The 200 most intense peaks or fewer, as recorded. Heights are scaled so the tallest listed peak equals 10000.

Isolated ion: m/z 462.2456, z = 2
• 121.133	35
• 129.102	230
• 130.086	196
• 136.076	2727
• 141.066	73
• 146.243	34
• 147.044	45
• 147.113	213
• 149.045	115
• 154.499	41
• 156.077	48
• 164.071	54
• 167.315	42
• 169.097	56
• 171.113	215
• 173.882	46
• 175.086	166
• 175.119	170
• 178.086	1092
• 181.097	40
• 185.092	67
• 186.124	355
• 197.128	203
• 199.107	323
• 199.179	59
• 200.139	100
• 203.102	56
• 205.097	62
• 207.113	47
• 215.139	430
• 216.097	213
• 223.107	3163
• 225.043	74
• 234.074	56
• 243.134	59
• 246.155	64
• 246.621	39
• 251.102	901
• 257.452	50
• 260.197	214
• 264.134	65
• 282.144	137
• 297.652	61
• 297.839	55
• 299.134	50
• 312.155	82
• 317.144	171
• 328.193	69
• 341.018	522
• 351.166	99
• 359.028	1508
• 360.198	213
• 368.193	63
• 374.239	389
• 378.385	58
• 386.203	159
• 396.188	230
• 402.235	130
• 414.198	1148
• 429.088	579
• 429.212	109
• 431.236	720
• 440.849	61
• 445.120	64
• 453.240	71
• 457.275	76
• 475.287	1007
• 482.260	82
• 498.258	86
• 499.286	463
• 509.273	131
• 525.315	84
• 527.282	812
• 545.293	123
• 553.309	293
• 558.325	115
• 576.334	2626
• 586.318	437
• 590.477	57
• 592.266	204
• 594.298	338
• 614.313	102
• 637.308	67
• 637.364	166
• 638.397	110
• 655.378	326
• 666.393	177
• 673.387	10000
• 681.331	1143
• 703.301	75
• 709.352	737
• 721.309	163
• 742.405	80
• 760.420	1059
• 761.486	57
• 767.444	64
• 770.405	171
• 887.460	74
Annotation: 147.113 y1, 260.197 y2, 374.239 y3, 475.287 y4, 576.334 y5, 673.387 y6, 760.420 y7, 251.102 b2, 129.102 y1-H2O, 130.086 y1-NH3, 457.275 y4-H2O, 558.325 y5-H2O, 655.378 y6-H2O, 328.193 y6-H2O(2+), 742.405 y7-H2O, 223.107 a2, 453.240 parent-H2O(2+), 171.113 PT-CO internal, 181.097 PT-H2O internal, 185.092 SP internal, 199.107 PT internal, 203.102 TT internal, 216.097 TN internal, 299.134 TTN-H2O internal, 317.144 TTN internal, 414.198 PTTN internal, 527.282 PTTNI internal, 136.076 imm. Y
Proposed sequence: YSPTTNIK - 99%
Mods: none
Chemical formula: C41H66N10O14
Explained intensity: 66%
Bonds covered: 7 of 7
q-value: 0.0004
From protein: GTP cyclohydrolase FolE2 (folE2, Q99W43)
Precursor neutral mass: 922.477 Da
Likely interfering peptide: LDRPAIESSNER, charge 3, m/z 462.90; its peaks: 175.119 y1, 553.309 b5, 592.266 y5, 666.393 b6, 721.309 y6

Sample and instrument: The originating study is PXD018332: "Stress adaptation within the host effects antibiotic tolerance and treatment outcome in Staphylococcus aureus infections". Species sampled: Staphylococcus aureus. Proteolysis: trypsin. Acquisition was done on Q Exactive.